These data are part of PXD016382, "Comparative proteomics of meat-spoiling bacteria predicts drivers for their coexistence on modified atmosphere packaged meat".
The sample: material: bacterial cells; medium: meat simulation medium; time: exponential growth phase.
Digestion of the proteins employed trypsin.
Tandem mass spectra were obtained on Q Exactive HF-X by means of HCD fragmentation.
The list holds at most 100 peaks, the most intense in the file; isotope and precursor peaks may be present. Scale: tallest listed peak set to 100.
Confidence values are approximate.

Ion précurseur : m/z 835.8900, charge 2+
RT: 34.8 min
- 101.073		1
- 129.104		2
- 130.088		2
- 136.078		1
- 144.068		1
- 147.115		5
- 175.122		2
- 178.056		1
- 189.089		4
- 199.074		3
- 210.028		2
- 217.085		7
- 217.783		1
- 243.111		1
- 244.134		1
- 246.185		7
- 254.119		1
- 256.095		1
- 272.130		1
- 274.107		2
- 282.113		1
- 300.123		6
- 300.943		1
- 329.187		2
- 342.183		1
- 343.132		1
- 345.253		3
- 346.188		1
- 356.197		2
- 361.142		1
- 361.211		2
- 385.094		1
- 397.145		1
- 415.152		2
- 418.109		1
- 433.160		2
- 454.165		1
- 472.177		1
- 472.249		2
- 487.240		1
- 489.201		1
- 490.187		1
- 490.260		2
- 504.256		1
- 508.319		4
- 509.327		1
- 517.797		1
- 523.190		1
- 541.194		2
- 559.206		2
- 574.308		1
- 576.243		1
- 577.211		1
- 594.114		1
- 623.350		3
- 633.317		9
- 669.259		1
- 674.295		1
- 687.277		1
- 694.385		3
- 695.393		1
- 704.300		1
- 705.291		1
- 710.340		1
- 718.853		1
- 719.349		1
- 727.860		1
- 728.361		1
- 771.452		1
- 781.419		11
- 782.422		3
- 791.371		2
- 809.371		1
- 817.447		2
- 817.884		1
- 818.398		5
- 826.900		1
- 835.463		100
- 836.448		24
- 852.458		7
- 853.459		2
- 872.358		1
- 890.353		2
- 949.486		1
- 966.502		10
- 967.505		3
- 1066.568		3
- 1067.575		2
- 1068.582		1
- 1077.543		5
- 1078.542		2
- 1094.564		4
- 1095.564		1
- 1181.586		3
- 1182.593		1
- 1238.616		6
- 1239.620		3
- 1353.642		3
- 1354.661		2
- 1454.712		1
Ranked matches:
  DTTDGSQNASADYVVK (99%)
Matched intensity: 41% | Backbone bonds with an ion: 14 of 15 | Species: Leuconostoc gelidum | Measured neutral mass: 1669.765 Da | Termini: one end was not made by the enzyme
Assigned peaks:
781.42 y7
966.50 y9
852.46 y8
217.09 b2
246.19 y2
300.12 b3-H2O
1238.62 y12
147.12 y1
1077.54 y10-NH3
1094.56 y10
508.32 y4
189.09 a2
694.39 y6
1181.59 y11
345.25 y3
1353.64 y13
967.51 y9 isotope
782.42 y7 isotope
623.35 y5
199.07 b2-H2O
1239.62 y12 isotope
130.09 y1-NH3
853.46 y8 isotope
1078.54 y10-NH3 isotope
559.21 b6-H2O
433.16 b4
415.15 b4-H2O
129.10 y1-H2O
274.11 int. TDG
890.35 b9
1095.56 y10 isotope
1182.59 y11 isotope
577.21 b6
490.19 b5
136.08 imm(Y)
718.85 y14-H2O 2+
101.07 imm(Q)
509.33 y4 isotope
728.36 y14 2+ isotope
719.35 y14-H2O 2+ isotope
472.18 b5-H2O
361.14 int. TDGS
727.86 y14 2+
695.39 y6 isotope
243.11 int. QN
256.10 int. TDG-H2O
872.36 b9-H2O